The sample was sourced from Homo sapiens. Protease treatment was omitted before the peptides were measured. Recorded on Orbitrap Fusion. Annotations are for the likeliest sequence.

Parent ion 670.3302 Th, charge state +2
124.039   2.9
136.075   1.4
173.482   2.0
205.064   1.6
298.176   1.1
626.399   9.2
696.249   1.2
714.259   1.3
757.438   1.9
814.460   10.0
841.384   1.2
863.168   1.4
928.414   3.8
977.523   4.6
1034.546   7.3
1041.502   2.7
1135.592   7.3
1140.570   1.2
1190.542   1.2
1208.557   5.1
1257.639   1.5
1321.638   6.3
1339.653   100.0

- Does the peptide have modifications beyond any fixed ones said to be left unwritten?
  Yes, the following: oxidation on M2.

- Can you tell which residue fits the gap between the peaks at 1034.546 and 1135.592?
  Subtraction gives 101.046, which matches the residue mass of threonine (T) (101.048).

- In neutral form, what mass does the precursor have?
  The calculation (m/z − 1.00728) × 2 returns 1338.646 Da.

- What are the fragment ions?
  precursor 1339.65; y7 814.46; y5 626.40; y10 1135.59; y9 1034.55; b11 1208.56; y8 977.52; y6 757.44; b2 205.06; imm Y 136.08; b7 714.26; b11-H2O 1190.54; b7-H2O 696.25

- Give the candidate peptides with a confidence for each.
  GM(+15.99)TGYGMPRQIL
How sure: 99%

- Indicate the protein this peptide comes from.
  Transgelin-2 (TAGLN2, P37802), residues 188 to 199.

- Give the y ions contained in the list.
  y5, y6, y7, y8, y9 and y10.

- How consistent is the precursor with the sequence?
  Compared with the calculated m/z (670.3285), the error amounts to +2.6 ppm.

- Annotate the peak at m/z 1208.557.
  The signal at m/z 1208.557 is annotated b11: the first 11 residues (GMTGYGMPRQI), charge 1+.